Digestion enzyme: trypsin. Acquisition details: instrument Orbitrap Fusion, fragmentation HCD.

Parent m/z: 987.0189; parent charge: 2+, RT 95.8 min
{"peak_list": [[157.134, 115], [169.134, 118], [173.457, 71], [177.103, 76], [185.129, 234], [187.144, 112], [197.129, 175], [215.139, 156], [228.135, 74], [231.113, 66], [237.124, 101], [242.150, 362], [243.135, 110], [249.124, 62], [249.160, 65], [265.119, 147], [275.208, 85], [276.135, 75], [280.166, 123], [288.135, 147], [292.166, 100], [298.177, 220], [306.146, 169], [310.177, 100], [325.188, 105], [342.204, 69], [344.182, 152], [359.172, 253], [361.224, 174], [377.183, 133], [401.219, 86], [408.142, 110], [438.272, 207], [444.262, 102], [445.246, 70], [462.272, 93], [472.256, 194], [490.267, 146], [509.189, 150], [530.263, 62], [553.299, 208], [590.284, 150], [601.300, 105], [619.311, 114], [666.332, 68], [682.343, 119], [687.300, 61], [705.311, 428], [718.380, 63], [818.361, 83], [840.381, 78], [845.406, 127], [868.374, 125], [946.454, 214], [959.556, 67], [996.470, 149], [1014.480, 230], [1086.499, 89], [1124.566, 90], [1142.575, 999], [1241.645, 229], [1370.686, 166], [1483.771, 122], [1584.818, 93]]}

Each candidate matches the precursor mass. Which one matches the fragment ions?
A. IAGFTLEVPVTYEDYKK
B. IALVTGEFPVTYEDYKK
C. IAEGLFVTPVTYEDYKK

The peptide is IAGFTLEVPVTYEDYKK (A).

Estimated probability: 99%
Peak labels: 157.134: a2 | 185.129: b2 | 242.150: b3 | 275.208: y2 | 276.135: internal AGF | 280.166: internal PVT-H2O | 288.135: internal GFT-H2O | 298.177: internal PVT | 306.146: internal GFT | 342.204: internal LEV | 344.182: internal TLE | 377.183: internal AGFT | 408.142: internal YED | 438.272: y3 | 462.272: a5 | 472.256: b5-H2O | 490.267: b5 | 509.189: internal TYED | 553.299: y4 | 590.284: internal PVTYE | 682.343: y5 | 705.311: internal PVTYED | 845.406: y6 | 946.454: y7 | 1124.566: y9-H2O | 1142.575: y9 | 1241.645: y10 | 1370.686: y11 | 1483.771: y12 | 1584.818: y13